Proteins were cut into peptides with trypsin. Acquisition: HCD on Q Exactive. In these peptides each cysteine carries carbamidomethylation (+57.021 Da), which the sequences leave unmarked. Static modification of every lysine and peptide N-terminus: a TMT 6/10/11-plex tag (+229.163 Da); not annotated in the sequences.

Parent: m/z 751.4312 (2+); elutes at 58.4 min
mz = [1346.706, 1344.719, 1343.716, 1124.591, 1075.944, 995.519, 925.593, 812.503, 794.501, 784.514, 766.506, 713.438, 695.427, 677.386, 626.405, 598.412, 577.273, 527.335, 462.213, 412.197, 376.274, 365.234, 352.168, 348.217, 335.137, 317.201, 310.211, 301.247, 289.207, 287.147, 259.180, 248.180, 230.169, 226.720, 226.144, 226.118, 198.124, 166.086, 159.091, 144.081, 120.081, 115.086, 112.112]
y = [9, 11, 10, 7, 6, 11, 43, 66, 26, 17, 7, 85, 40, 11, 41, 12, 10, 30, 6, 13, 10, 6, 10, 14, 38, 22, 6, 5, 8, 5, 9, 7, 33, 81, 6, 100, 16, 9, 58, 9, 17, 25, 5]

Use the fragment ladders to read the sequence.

In neutral form, the 2+ precursor at m/z 751.4312 has a mass of 1500.848 Da.

For the y series, read from the C-terminus and start from water plus a proton (19.018):
y1 166.086: +147.068 = F
y2 352.168: +186.082 = W
y4 577.273: +225.105 = a gap that fits P + Q (order open)
Remainder from the last y ion to MH+: 924.58 = a stretch that the mass alone does not identify

b ions in order from the N-terminus, measured from a proton (1.007):
b1 317.201: +316.194 = S with the terminal +229.16
b3 527.335: +210.134 = a gap that fits L/I + P (order open)
b4 626.405: +99.070 = V
b5 713.438: +87.033 = S
b6 812.503: +99.065 = V
b7 925.593: +113.090 = L/I

These steps get as far as S(210.134 Da)VSVL(225.105 Da)WF, leaving the gaps open. L = Leu or Ile.

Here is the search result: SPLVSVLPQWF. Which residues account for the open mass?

- PL: calculated 210.137, observed 210.134
- PQ: calculated 225.111, observed 225.105
The peptide's calculated mass is 1500.854 Da.

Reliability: 99%
Peaks accounted for: 166.086 y1 | 352.168 y2 | 577.273 y4 | 317.201 b1 | 527.335 b3 | 626.405 b4 | 713.438 b5 | 812.503 b6 | 925.593 b7 | 462.213 y3-H2O | 695.427 b5-H2O | 794.501 b6-H2O | 289.207 a1 | 598.412 a4 | 784.514 a6 | 198.124 int. PQ-CO | 226.118 int. PQ | 310.211 int. PLV | 412.197 int. PQW | 120.081 F immonium | 159.091 W immonium | 230.169 whole tag